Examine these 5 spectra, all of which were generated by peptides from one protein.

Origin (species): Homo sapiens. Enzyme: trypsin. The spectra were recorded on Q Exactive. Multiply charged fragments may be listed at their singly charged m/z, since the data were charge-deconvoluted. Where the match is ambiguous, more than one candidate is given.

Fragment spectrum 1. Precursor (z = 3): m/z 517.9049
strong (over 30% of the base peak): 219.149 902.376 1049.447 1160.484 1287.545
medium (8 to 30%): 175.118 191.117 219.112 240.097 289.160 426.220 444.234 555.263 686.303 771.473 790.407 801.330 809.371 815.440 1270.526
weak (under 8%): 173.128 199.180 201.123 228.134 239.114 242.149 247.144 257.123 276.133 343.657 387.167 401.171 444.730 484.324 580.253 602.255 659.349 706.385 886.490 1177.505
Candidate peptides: {"FVQQFTDMEHNR": "secure"}
Assigned peaks: 175.12 y1; 219.15 a2; 228.13 internal-VQ; 247.14 b2; 257.12 internal-QQ; 276.13 internal-QF; 289.16 y2; 343.66 y5(2+); 401.17 y6(2+); 426.22 y3; 555.26 y4; 580.25 y9-H2O(2+); 686.30 y5; 801.33 y6; 902.38 y7; 1049.45 y8; 1160.48 y9-NH3; 1177.51 y9; 1287.55 y10-H2O

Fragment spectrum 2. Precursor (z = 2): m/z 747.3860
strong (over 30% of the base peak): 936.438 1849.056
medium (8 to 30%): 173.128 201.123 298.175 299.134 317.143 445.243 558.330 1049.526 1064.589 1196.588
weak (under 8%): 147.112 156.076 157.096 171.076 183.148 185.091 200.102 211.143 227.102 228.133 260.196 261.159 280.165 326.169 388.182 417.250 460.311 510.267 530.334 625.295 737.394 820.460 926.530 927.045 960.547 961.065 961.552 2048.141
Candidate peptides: {"SPIFLPVDDTSFR": "secure"}
Assigned peaks: 157.10 a2; 183.15 internal-PI-CO; 185.09 b2; 211.14 internal-PI; 261.16 internal-IF; 280.17 b3-H2O; 298.18 b3; 417.25 a4; 445.24 b4; 510.27 y4; 530.33 a5; 558.33 b5; 625.30 y5; 936.44 y8; 1049.53 y9; 1196.59 y10

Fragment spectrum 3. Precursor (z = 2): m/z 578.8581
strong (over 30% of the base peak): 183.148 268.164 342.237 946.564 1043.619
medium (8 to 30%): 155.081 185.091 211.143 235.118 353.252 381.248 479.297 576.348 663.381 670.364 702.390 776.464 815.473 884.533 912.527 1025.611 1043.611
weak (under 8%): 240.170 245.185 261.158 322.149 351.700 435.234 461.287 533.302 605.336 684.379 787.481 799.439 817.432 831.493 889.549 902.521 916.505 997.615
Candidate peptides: {"IPGLLSPHPLL": "secure"}
Assigned peaks: 155.08 internal-PG; 183.15 a2; 185.09 internal-SP; 211.14 b2; 235.12 internal-PH; 240.17 a3; 245.19 y2; 268.16 b3; 322.15 internal-SPH; 342.24 y3; 353.25 a4; 381.25 b4; 435.23 internal-LSPH; 461.29 y4-H2O; 479.30 y4; 576.35 y5; 663.38 y6; 776.46 y7; 787.48 a8; 815.47 b8; 884.53 a9; 889.55 y8; 912.53 b9; 946.56 y9; 997.62 a10; 1025.61 b10; 1043.62 y10

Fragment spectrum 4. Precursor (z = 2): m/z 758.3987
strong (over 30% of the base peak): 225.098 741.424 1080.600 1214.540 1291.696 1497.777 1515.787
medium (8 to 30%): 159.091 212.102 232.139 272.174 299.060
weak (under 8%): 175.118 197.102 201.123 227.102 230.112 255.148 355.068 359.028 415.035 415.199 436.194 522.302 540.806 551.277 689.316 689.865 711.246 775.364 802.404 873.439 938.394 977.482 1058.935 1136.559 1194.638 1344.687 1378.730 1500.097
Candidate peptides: {"HSPNPEIPALLDGR": "secure"}
Assigned peaks: 175.12 y1; 197.10 a2; 212.10 internal-PN; 225.10 b2; 227.10 internal-PE; 232.14 y2; 436.19 b4; 540.81 y10(2+); 551.28 internal-PNPEI; 689.87 y13(2+); 741.42 y7; 775.36 b7; 1080.60 y10; 1194.64 y11; 1291.70 y12; 1378.73 y13; 1515.79 precursor

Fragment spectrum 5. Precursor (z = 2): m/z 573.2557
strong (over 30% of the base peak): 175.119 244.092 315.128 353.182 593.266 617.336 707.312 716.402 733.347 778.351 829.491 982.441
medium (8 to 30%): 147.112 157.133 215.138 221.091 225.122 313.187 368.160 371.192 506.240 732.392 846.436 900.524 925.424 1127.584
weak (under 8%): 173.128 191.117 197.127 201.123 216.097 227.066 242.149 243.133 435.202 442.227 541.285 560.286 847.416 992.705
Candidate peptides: {"YGFANSAMER": "secure"}
Assigned peaks: 175.12 y1; 221.09 b2; 368.16 b3; 435.20 y3; 506.24 y4; 593.27 y5; 707.31 y6; 778.35 y7; 925.42 y8; 982.44 y9

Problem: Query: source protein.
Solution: Fatty acid synthase (FASN, P49327).